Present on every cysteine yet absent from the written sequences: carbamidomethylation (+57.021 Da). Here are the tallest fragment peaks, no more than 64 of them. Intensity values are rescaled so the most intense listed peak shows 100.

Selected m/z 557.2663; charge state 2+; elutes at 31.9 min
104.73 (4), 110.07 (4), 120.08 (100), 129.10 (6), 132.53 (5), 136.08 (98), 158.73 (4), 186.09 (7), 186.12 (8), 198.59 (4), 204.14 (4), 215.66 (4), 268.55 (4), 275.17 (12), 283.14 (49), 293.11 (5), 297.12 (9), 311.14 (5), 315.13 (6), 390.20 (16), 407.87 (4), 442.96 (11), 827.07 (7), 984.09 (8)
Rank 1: FYEANVDAGK
Confidence: 90%
Modified residues: none | Molecular formula: C50H72N12O17 | Calculated mass: 1112.5138 Da | Matched intensity: 85% | Bond coverage: 4 of 9 | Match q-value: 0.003 | From protein: UDP-N-acetylglucosamine--N-acetylmuramyl-(pentapeptide) pyrophosphoryl-undecaprenol N-acetylglucosamine transferase (murG, A0AA87NRL7) | Residues: 171-180 | Residues the ladder does not order: F1-Y2, E3-V6, G9-K10
Matched peaks: {"120.08": "immonium F", "129.10": "y1-H2O", "136.08": "immonium Y", "186.09": "int. AN", "186.12": "y2-H2O", "204.14": "y2", "275.17": "y3", "283.14": "a2", "293.11": "int. YE", "297.12": "int. EAN-H2O", "311.14": "b2", "315.13": "int. EAN", "390.20": "y4"}

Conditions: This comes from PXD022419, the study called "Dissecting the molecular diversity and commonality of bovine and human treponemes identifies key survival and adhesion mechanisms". The sample: material: cell pellet. Enzymatic digestion was performed using trypsin. Spectrometer: Q Exactive.